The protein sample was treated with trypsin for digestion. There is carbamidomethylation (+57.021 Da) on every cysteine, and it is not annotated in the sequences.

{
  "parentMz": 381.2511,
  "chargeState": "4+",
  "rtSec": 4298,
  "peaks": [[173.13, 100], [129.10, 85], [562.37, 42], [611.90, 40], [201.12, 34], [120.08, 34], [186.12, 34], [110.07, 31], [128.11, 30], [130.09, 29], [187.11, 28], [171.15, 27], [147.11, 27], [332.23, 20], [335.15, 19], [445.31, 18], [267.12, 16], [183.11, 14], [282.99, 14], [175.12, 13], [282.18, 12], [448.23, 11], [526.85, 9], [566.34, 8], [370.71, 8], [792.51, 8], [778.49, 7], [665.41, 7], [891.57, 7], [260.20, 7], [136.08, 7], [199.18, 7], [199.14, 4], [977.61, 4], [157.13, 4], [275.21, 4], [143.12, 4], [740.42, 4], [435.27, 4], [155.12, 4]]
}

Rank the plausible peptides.
VTVVAARPGLIIGKK (very strong)

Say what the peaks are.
{"129.10": "y1-H2O", "130.09": "y1-NH3", "147.11": "y1", "171.15": "int(VV-CO)", "173.13": "a2", "183.11": "b2-H2O", "186.12": "int(GK)", "199.14": "int(VV)", "201.12": "b2", "275.21": "y2", "282.18": "b3-H2O", "332.23": "y3", "445.31": "y4", "526.85": "y10²⁺", "562.37": "y11²⁺", "611.90": "y12²⁺"}

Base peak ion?
At m/z 173.13 the ion is a2, which denotes the first 2 residues (VT), charge 1+, minus CO.